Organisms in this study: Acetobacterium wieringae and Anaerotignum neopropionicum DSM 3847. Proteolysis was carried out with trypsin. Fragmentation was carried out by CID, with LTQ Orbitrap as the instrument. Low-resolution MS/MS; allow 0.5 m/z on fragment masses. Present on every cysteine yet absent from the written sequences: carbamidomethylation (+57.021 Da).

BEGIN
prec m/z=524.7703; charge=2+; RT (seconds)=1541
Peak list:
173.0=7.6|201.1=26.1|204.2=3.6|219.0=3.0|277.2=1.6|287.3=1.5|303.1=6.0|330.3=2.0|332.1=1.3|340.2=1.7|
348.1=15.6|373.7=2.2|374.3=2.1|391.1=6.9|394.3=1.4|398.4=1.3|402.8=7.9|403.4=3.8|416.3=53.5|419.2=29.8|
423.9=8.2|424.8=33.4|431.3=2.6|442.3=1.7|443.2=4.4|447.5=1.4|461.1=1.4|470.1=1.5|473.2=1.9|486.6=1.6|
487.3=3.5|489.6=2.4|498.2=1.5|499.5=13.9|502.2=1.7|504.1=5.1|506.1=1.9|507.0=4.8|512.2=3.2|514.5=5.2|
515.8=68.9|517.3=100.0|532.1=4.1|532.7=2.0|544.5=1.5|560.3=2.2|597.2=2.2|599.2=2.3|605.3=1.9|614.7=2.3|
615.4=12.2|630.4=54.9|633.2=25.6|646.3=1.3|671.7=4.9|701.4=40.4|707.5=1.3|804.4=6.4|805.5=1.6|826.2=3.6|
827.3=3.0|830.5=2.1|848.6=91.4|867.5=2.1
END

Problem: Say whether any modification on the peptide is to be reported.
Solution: No, none.

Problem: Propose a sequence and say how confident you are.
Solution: AEFALTPGDK
How sure: almost certain

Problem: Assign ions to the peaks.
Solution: 173.0 [a2], 201.1 [b2], 330.3 [b3-H2O], 348.1 [b3], 391.1 [a4], 416.3 [y4], 419.2 [b4], 424.8 [y8²⁺], 515.8 [precursor-H2O²⁺], 517.3 [y5], 615.4 [b6-H2O], 630.4 [y6], 633.2 [b6], 701.4 [y7], 830.5 [y8-H2O], 848.6 [y8]

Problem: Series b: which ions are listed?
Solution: b2, b3, b4 and b6.

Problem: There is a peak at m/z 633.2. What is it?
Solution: m/z 633.2: b6, the first 6 residues (AEFALT), charge 1+.